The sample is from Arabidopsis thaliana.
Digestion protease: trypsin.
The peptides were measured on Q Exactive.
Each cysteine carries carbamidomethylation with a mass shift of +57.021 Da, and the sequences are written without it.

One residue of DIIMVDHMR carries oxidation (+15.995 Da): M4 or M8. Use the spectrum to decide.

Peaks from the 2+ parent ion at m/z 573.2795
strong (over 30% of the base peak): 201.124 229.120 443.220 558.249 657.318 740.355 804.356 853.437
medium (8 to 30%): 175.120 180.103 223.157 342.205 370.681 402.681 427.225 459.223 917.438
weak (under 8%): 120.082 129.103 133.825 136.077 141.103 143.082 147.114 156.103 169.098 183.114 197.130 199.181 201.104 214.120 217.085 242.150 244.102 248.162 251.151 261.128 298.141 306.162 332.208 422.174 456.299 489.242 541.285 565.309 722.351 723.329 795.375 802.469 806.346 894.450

M4 is the site: DIIM[Oxidation]VDHMR. Modification at M4 explains y(3) at 443.220, y(4) at 558.249 and y(5) at 657.318; modification at M8 does not.

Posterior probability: 0.99
Fragment matches: a(2) = 201.12, y(6)-CH4SO = 740.36, y(5) = 657.32, y(3) = 443.22, b(2) = 229.12, y(6) = 804.36, y(7)-CH4SO = 853.44, y(4) = 558.25, y(6)^2 = 402.68, y(1) = 175.12, y(7) = 917.44, y(7)-CH4SO^2 = 427.23, y(7)^2 = 459.22, b(3) = 342.21, y(6)-CH4SO^2 = 370.68, int. IM[Oxidation] = 261.13, y(2) = 306.16, b(4) = 489.24